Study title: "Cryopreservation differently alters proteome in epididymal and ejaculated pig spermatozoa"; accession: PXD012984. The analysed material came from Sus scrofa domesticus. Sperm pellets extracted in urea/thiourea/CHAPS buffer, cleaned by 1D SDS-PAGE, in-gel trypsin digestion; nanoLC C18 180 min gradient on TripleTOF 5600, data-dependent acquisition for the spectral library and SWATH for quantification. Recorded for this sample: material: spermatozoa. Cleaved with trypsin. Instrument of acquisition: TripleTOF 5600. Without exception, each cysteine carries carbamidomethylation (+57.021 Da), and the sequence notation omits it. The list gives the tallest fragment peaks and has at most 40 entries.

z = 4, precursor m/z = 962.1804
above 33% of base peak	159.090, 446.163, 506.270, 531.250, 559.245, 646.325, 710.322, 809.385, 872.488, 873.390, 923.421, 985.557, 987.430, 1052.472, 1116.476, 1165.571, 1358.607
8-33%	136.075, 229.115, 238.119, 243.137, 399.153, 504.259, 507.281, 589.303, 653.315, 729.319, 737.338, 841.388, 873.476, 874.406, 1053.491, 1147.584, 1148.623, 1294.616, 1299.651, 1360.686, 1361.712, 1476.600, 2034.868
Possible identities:
1. GSDWLGDQDAIHYM(ox)TEQAPASVVELENYGM(ox)PFSR (prob. 90%)
Calculated mass: 3844.6985 Da
Precursor error: -1.6 ppm
Measured neutral mass: 3844.692 Da
Stretches of unproven order: G1-W4, G6-A18, P19-V23, E24-L25, P31-R34
Fragment annotation: 506.270 y_4, 653.315 y_5, 710.322 y_6, 873.390 y_7, 987.430 y_8, 1116.476 y_9, 1358.607 y_11, 446.163 b_4, 559.245 b_5, 2034.868 b_18, 589.303 y_5-CH4SO, 646.325 y_6-CH4SO, 1052.472 y_9-CH4SO, 136.075 immonium Y, 159.090 immonium W